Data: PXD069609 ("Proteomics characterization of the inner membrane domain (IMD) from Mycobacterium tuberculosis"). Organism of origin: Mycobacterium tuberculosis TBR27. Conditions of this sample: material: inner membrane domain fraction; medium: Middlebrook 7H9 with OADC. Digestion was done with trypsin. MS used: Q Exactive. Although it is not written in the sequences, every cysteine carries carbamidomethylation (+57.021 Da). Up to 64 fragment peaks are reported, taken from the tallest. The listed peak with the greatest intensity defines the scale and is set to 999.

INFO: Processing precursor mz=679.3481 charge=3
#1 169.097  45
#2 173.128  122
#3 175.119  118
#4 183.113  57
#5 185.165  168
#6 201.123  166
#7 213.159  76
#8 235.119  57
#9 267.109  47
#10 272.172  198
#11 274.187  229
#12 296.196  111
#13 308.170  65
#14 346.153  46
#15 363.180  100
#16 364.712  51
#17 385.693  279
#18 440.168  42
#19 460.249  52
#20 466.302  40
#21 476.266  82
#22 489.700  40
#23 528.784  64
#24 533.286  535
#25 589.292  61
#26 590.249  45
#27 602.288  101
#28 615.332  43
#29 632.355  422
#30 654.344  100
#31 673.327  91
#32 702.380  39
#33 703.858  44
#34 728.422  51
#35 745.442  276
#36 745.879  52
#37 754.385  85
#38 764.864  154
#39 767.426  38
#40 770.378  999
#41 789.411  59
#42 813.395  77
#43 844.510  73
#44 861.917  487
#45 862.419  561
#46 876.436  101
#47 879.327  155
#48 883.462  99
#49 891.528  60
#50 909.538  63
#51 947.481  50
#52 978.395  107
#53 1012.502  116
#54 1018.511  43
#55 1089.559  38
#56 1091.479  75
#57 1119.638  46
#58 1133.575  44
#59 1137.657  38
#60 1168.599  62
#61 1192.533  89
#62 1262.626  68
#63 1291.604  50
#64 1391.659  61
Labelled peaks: 175.119 y1, 363.180 y3, 476.266 y4, 533.286 y5, 632.355 y6, 745.442 y7, 844.510 y8, 1133.575 y10, 1262.626 y11, 1391.659 y12, 764.864 y13^2+, 813.395 y14^2+, 861.917 y15^2+, 201.123 b2, 1192.533 b10, 1291.604 b11, 346.153 y3-NH3, 615.332 y6-NH3, 308.170 y6-NH3^2+, 728.422 y7-NH3, 364.712 y7-NH3^2+, 183.113 b2-H2O, 296.196 b3-H2O, 173.128 a2, 1018.511 parent^2+, 185.165 VL-CO internal, 213.159 VL internal, 235.119 PH internal, 267.109 HE internal, 590.249 PPHEE internal, 862.419 y15^2+ iso1
Sequence: ISIPPHEECEVLVGLGMR (confidence 99%)
Precursor error: -0.3 ppm
Matched intensity: 54%
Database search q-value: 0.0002
Source protein: Manganese-exporting P-type ATPase (ctpC, P9WPT5)
Position in protein: 463-480
Taxon: Mycobacterium tuberculosis
Residues whose order the peaks leave open: I1-S2, C9-E10, G16-M17